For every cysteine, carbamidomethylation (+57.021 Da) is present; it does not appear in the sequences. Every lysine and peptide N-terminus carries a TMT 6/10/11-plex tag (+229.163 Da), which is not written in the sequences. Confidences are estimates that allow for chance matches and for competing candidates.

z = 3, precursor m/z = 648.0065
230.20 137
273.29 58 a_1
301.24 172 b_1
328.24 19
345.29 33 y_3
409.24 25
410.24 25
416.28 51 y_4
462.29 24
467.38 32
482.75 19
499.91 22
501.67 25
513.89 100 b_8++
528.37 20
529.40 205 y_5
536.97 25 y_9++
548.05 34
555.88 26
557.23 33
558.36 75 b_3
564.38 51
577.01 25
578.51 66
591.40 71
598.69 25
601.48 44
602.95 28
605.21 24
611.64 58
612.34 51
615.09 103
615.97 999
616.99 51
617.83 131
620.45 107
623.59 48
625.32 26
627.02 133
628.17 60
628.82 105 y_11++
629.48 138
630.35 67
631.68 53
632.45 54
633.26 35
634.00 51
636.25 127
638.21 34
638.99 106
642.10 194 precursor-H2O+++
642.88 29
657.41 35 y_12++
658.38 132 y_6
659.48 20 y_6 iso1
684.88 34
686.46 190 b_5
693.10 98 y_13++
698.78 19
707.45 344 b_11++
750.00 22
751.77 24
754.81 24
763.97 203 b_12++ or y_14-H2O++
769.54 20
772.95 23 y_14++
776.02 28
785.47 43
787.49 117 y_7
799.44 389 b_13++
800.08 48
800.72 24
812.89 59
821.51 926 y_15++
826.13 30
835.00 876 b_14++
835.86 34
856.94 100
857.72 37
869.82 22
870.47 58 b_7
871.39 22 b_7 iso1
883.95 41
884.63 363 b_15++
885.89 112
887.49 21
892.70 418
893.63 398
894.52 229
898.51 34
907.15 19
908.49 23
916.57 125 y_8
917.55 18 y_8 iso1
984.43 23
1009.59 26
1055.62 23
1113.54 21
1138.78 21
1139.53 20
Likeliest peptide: APCAGPSREEELAAVR
Probability: 99%
Calculated monoisotopic mass: 1940.9941 Da
Share of listed intensity explained: 49%
Bonds covered: 14 of 15
Source protein: Multiple myeloma tumor-associated protein 2 (MMTAG2, Q9BU76)
Residues: 56-71
Measured neutral mass: 1940.998 Da
Order taken from the database: P6-S7

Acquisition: Organism of origin: Homo sapiens. The sample: run type: fraction series; strain: Jurkat; material: cells; health: T-cell acute lymphoblastic leukemia cell line; time: 4 hours; tmt channels: vehicle (DMSO) x3, ALV1 1 µM, ALV2 1 µM; fraction: 12. For digestion, trypsin was used. Recorded with CID fragmentation (instrument: Orbitrap Fusion Lumos). Fragments were measured at unit resolution, so match them within 0.5 m/z.